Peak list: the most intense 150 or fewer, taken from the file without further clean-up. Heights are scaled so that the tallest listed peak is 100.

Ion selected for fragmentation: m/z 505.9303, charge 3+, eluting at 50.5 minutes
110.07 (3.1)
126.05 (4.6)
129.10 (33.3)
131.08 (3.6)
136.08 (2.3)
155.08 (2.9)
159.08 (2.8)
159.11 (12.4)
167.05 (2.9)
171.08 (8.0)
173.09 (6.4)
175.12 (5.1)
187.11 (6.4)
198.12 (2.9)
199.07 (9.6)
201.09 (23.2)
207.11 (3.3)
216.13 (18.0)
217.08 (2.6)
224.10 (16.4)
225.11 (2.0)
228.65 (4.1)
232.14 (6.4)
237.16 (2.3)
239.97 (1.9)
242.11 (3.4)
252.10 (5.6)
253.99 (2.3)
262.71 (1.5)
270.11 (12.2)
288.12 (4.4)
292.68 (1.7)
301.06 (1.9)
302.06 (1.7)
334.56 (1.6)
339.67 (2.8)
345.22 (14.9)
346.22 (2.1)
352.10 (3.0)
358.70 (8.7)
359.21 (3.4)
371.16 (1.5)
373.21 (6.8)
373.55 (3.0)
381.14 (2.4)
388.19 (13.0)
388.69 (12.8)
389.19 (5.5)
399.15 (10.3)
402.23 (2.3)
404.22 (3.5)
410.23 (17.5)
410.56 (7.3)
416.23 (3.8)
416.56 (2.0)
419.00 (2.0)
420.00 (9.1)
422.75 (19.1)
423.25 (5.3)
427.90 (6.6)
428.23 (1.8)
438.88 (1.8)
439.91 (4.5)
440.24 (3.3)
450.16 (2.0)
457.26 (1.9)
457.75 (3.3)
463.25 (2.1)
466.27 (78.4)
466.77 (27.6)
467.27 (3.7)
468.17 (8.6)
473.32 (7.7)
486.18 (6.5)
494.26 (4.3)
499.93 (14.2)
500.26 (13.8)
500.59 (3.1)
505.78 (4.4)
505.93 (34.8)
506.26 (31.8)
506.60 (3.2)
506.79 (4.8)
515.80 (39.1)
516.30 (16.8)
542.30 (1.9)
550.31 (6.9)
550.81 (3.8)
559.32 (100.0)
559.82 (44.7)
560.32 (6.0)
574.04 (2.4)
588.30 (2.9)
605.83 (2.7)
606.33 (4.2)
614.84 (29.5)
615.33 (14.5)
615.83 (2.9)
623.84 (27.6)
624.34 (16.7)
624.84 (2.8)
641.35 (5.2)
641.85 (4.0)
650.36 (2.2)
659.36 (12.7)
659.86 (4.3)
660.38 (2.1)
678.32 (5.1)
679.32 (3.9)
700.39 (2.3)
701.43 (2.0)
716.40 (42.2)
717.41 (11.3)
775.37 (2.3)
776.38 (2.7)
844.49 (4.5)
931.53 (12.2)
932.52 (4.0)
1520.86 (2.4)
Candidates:
  (pyro)-QSAESVSKGGEKLGR - 99%
Modified residues: cyclisation to pyroglutamate on the N-terminus
Precursor error: +0.1 ppm
Intensity explained: 74%
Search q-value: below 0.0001
From protein: Mitochondrial import inner membrane translocase subunit TIM44 (TIMM44, O43615)
Neutral mass: 1514.769 Da
Ions assigned: 131.08 is int(SA-CO), 159.08 is int(SA), 159.11 is int(SV-CO), 171.08 is a2, 173.09 is int(AE-CO), 175.12 is y1, 187.11 is int(SV), 198.12 is int(SK-H2O), 199.07 is b2, 201.09 is int(AE), 216.13 is int(SK), 217.08 is int(ES), 228.65 is y4-NH3++, 232.14 is y2, 237.16 is y4++, 242.11 is a3, 252.10 is b3-H2O, 270.11 is b3, 288.12 is int(SAE), 292.68 is y5-H2O++, 345.22 is y3, 346.22 is y3 isotope, 358.70 is y7++, 359.21 is y7++ isotope, 371.16 is a4, 381.14 is b4-H2O, 399.15 is b4, 416.23 is y12+++, 416.56 is y12+++ isotope, 422.75 is y8++, 423.25 is y8++ isotope, 439.91 is y13+++, 440.24 is y13+++ isotope, 457.26 is y9-H2O++, 457.75 is y9-NH3++, 466.27 is y9++, 466.77 is y9++ isotope, 467.27 is y9++ 2nd isotope, 468.17 is b5-H2O, 473.32 is y4, 486.18 is b5, 499.93 is parent-H2O+++, 500.26 is parent-H2O+++ isotope, 500.59 is parent-H2O+++ 2nd isotope, 505.93 is parent+++, 515.80 is y10++, 516.30 is y10++ isotope, 550.31 is y11-H2O++, 550.81 is y11-NH3++, 559.32 is y11++, 559.82 is y11++ isotope, 560.32 is y11++ 2nd isotope, 614.84 is y12-H2O++, 615.33 is y12-H2O++ isotope, 615.83 is y12-H2O++ 2nd isotope, 623.84 is y12++, 624.34 is y12++ isotope, 624.84 is y12++ 2nd isotope, 650.36 is y13-H2O++, 659.36 is y13++, 659.86 is y13++ isotope, 716.40 is y7, 717.41 is y7 isotope, 844.49 is y8, 931.53 is y9

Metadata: The study's record names Homo sapiens and Mus musculus. The protease here was trypsin. Data were collected on Q Exactive.